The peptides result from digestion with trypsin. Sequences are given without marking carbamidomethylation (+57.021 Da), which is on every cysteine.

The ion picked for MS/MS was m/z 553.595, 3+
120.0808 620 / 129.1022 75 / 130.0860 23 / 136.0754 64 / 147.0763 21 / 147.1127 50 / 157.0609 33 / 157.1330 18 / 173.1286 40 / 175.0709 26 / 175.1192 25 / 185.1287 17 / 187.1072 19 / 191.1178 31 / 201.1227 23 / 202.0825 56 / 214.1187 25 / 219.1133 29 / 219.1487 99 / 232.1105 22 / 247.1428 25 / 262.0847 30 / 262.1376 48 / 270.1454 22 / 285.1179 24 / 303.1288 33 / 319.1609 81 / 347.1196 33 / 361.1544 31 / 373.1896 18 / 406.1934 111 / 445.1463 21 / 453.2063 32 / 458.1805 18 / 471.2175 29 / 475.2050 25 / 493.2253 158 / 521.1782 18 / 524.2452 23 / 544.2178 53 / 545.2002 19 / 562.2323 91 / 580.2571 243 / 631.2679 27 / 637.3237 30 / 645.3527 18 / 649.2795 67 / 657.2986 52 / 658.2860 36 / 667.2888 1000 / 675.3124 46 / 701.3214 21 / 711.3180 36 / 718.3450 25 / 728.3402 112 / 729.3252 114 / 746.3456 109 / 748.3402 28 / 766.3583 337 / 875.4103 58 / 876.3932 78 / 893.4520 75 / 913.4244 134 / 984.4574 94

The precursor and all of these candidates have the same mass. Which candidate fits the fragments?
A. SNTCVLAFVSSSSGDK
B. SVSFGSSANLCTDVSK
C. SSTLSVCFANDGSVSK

Candidate A.

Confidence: 0.99
Interpreted peaks:
- y1, 147.1127
- y2, 262.1376
- y3, 319.1609
- y4, 406.1934
- y5, 493.2253
- y6, 580.2571
- y7, 667.2888
- y8, 766.3583
- y9, 913.4244
- y10, 984.4574
- b2, 202.0825
- b3, 303.1288
- b5, 562.2323
- b6, 675.3124
- b7, 746.3456
- y1-H2O, 129.1022
- y1-NH3, 130.0860
- y7-H2O, 649.2795
- y8-H2O, 748.3402
- b3-H2O, 285.1179
- b4-H2O, 445.1463
- b5-H2O, 544.2178
- b5-NH3, 545.2002
- b6-H2O, 657.2986
- b6-NH3, 658.2860
- b7-H2O, 728.3402
- b7-NH3, 729.3252
- b8-H2O, 875.4103
- b8-NH3, 876.3932
- internal SS-CO, 147.0763
- internal SS-H2O, 157.0609
- internal LA-CO, 157.1330
- internal SS, 175.0709
- internal LA, 185.1287
- internal VS, 187.1072
- internal AF-CO, 191.1178
- internal AF, 219.1133
- internal FV-CO, 219.1487
- internal FV, 247.1428
- internal TC, 262.0847
- internal SSGD, 347.1196
- internal TCV, 361.1544
- internal CVL, 373.1896
- imm F, 120.0808